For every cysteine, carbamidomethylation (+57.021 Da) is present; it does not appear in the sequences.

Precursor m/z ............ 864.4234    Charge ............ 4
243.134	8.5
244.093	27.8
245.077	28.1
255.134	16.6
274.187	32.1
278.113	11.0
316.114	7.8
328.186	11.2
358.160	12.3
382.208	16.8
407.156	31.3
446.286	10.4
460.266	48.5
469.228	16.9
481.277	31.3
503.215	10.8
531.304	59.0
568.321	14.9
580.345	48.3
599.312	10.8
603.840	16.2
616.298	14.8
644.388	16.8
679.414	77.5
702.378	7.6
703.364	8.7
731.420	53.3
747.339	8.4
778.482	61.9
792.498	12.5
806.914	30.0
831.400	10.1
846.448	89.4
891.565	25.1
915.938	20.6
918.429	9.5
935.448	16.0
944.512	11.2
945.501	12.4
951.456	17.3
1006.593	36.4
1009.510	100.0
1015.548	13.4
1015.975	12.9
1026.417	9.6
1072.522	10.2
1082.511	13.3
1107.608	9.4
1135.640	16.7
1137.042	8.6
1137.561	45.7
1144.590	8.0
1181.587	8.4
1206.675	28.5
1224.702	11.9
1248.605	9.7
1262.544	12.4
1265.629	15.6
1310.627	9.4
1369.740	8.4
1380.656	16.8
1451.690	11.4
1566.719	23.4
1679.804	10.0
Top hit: VPANVVVVLDEAYNEYLDADQQYDSLAWVR
Match probability: 0.98
Close rivals: nothing close
Mods: none
Molecular formula: C156H232N38O51
Calculated mass: 3453.6729 Da
Precursor error: -2.4 ppm
Explained intensity: 72%
Backbone bonds with an ion: 23 of 29
Observed mass: 3453.664 Da
Peak assignments: 244.09: internal NE, 245.08: internal DE, 274.19: y2, 278.11: internal YN, 316.11: internal DEA, 328.19: internal VLD, 358.16: internal LDE, 382.21: b4, 407.16: internal YNE, 460.27: y3, 481.28: b5, 531.30: y4, 580.35: b6, 644.39: y5, 679.41: b7, 731.42: y6, 778.48: b8, 831.40: y14-H2O^2, 846.45: y7, 891.57: b9, 1006.59: b10, 1009.51: y8, 1135.64: b11, 1137.56: y9, 1206.68: b12, 1248.61: y10-NH3, 1265.63: y10, 1369.74: b13, 1380.66: y11, 1451.69: y12, 1566.72: y13, 1679.80: y14

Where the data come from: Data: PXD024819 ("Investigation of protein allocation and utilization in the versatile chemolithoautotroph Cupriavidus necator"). The sample was obtained from Cupriavidus necator H16. The sample: strain: H16 (DSM 428); genome: GCA_000009285.2; material: whole cells; setting: chemostat steady state; medium: minimal medium, ammonium limitation (fructose carbon source); dilution rate: 0.25 per hour. Digest: trypsin. Acquisition details: instrument Q Exactive HF, fragmentation HCD.